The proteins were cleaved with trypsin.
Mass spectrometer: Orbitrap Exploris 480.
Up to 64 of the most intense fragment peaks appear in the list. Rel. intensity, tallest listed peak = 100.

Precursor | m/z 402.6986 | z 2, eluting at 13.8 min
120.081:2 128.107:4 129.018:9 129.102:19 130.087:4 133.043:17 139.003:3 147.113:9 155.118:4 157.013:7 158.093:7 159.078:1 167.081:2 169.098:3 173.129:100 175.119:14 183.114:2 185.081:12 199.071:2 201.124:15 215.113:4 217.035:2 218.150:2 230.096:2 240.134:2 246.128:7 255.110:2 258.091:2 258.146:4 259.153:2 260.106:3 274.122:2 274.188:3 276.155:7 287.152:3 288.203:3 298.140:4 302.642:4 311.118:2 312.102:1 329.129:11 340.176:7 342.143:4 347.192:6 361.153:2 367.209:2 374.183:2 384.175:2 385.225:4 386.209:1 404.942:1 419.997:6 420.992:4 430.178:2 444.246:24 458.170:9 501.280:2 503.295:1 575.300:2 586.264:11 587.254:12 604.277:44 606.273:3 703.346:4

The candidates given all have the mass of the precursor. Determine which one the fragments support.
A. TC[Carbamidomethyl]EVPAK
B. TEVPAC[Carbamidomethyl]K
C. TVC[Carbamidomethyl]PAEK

C (TVC[Carbamidomethyl]PAEK). b and y ions matched: 4 for A, 2 for B and 9 for C.

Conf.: near certain, 99%
Ion assignments:
y1-18 129.102
y1-17 130.087
Imm-C(cam) 133.043
y1 147.113
internal PA 169.098
a2 173.129
b2-18 183.114
b2 201.124
internal C[Carbamidomethyl]P-28 230.096
internal C[Carbamidomethyl]P 258.091
y2-18 258.146
internal VC[Carbamidomethyl] 260.106
y2 276.155
internal PAE 298.140
y5(2+) 302.642
internal C[Carbamidomethyl]PA 329.129
y3 347.192
b3 361.153
y4 444.246
internal C[Carbamidomethyl]PAE 458.170
y5-18 586.264
y5-17 587.254
y5 604.277
y6 703.346